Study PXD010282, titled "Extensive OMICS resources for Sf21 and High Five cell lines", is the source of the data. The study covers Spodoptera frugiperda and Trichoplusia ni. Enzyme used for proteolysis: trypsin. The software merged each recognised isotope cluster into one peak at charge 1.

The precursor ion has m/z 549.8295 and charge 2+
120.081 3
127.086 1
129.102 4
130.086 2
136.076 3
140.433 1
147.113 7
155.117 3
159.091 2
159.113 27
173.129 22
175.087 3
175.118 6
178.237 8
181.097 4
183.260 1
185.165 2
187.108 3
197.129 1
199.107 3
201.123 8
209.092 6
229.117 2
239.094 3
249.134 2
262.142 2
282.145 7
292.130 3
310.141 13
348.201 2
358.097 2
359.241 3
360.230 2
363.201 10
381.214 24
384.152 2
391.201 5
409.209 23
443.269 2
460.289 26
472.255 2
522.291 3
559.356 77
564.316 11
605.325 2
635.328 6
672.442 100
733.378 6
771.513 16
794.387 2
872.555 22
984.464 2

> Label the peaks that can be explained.
175.118 → y1 +R
359.241 → y3 +AL
460.289 → y4 +T
559.356 → y5 +V
672.442 → y6 +I
771.513 → y7 +V
872.555 → y8 +T
443.269 → y4-NH3
209.092 → b2-H2O
310.141 → b3-H2O
409.209 → b4-H2O
522.291 → b5-H2O
199.107 → a2
173.129 → int TV-CO
201.123 → int TV

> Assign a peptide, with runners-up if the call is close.
EPTVIVTALR (99%)

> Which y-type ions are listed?
y1, y3, y4, y5, y6, y7 and y8.

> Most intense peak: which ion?
That's y6 at m/z 672.442, in other words the last 6 residues (IVTALR), charge 1+.